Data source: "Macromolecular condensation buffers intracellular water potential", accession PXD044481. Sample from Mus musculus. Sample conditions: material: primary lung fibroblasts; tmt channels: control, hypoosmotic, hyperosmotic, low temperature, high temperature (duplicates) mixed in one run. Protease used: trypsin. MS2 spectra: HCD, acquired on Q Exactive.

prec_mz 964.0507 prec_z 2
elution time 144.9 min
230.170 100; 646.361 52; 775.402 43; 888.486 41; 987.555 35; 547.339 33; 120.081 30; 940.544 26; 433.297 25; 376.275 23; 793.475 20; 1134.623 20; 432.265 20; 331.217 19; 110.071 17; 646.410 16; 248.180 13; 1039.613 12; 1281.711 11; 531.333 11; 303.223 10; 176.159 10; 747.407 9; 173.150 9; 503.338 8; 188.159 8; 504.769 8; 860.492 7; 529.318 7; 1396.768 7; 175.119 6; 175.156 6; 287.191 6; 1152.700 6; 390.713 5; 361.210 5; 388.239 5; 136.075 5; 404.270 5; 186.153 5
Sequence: [TMT6plex]-TTVDELVFFVNGK[TMT6plex] [99%]
Molecular formula: C84[13C]8H145N17[15N]2O25
Calculated mass: 1926.0868 Da
Precursor error: +0.0 ppm
Explained intensity: 82%
Bond coverage: 12 of 12
Protein: Xanthine dehydrogenase/oxidase (Xdh, Q00519)
Precursor neutral mass: 1926.087 Da
Order not fixed by the main ion series: none
Ion assignments: 120.081 (imm. F), 230.170 (tag ion), 303.223 (a1), 331.217 (b1), 376.275 (y1), 404.270 (a2), 432.265 (b2), 433.297 (y2), 503.338 (a3), 531.333 (b3), 547.339 (y3), 646.361 (b4), 646.410 (y4), 747.407 (a5), 775.402 (b5), 793.475 (y5), 860.492 (a6), 888.486 (b6), 940.544 (y6), 987.555 (b7), 1039.613 (y7), 1134.623 (b8), 1152.700 (y8), 1396.768 (y10)